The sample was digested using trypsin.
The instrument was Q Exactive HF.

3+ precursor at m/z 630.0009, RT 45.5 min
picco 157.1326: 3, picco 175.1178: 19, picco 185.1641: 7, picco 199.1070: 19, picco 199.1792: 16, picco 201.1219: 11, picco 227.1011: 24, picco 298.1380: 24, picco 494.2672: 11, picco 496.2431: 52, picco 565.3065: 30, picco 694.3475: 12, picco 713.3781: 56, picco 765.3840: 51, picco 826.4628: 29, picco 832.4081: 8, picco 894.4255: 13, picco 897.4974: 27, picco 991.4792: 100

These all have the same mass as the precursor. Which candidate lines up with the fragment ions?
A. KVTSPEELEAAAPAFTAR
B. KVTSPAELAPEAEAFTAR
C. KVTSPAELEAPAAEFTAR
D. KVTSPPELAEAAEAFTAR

It's B: KVTSPAELAPEAEAFTAR. The b and y ion matches total 3 for A, 11 for B, 6 for C and 5 for D.

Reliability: 0.99
Matched peaks:
  175.1178 y(1)
  494.2672 y(4)
  565.3065 y(5)
  694.3475 y(6)
  765.3840 y(7)
  894.4255 y(8)
  991.4792 y(9)
  496.2431 y(9)²⁺
  713.3781 b(7)
  826.4628 b(8)
  897.4974 b(9)
  199.1070 int(PE-CO)
  201.1219 int(VT)
  227.1011 int(PE)
  298.1380 int(PAE)